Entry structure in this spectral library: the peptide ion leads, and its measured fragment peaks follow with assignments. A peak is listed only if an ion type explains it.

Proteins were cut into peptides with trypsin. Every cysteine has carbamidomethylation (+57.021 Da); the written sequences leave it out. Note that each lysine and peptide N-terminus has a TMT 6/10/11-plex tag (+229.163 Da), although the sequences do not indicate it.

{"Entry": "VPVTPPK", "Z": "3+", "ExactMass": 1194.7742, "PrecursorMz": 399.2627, "moz": [230.1703,237.1681,285.6943,376.2757,473.3285,570.3812,671.4280], "rel_int": [51,8,27,81,100,76,32], "ion": ["cleaved tag","y2^2+","y3^2+","y1","y2","y3","y4"]}
Certainty: 85%

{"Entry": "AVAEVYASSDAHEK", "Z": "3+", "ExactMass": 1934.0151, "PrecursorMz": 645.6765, "moz": [110.0714,136.0755,159.0760,171.1125,207.1130,209.1027,230.1698,235.1072,273.2120,300.1552,301.2069,321.6914,357.2115,372.2816,376.2751,400.2752,414.7244,471.3120,487.3066,505.3173,572.3585,600.3542,642.3761,671.4291,699.4225,713.4138,828.4404,862.4852,915.4669,933.5240,1002.5020,1073.5312,1222.6108], "rel_int": [58,86,6,5,4,8,48,5,7,5,17,42,11,4,66,17,4,18,9,73,7,100,34,8,96,19,8,29,6,14,10,5,6], "ion": ["immonium H","immonium Y","internal-AS","internal-VA","internal-YA-CO","internal-AH","cleaved tag","internal-YA","a1","internal-VAE","b1","y3^2+","y4^2+","a2","y1","b2","y5^2+","b3","y2-H2O","y2","a4","b4","y3","a5","b5","y4","y5","b6","y6","b7","y7","y8","b10"]}
Certainty: 99%